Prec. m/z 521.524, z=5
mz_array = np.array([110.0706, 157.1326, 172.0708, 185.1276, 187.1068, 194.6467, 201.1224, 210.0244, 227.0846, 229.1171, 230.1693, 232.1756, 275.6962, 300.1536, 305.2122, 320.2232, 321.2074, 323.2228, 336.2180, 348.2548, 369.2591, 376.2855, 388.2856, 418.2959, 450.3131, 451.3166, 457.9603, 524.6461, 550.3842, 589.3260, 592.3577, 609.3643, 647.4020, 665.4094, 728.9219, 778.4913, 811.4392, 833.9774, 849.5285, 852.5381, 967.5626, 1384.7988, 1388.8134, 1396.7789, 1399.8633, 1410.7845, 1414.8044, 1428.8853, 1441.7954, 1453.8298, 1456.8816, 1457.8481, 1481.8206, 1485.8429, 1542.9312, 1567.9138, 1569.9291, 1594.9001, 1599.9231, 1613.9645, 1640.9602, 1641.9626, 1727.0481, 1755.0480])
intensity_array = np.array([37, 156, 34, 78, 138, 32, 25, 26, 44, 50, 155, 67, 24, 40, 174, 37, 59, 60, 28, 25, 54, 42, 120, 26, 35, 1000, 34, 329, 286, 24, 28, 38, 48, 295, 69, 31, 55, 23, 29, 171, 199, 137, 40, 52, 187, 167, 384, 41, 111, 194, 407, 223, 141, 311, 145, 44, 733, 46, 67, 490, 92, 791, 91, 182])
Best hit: [+304.2071]-K[+304.2071]DDK[+304.2071]GNAIALDVK[+304.2071] (99%)
Chemical formula: C91[13C]28H203N21[15N]8O33
Intensity explained: 53%
Bonds covered: 11 of 12
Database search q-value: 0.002
Measured neutral mass: 2602.584 Da
Order not fixed by the main ion series: N6-A7
Assignments: {"y1": 451.3166, "b7": 1641.9626, "a7": 1613.9645, "b5": 1456.8816, "y3": 665.4094, "y2": 550.3842, "b3": 967.5626, "b4": 1399.8633, "b8": 1755.0480, "cleaved tag": 305.2122, "b2": 852.5381, "internal-AI-CO": 157.1326, "a8": 1727.0481, "internal-AI": 185.1276, "b1²⁺": 369.2591, "internal-LD": 229.1171, "y3-H2O": 647.4020, "a5": 1428.8853, "internal-ALD": 300.1536, "b9³⁺": 609.3643, "internal-GN": 172.0708, "y4": 778.4913, "y5": 849.5285, "internal-LD-CO": 201.1224, "y2²⁺": 275.6962}

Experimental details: Digestion of the proteins employed trypsin. Acquisition instrument: Orbitrap Exploris 480. Where isotope peaks gave a fragment's charge, it was converted to its singly charged m/z.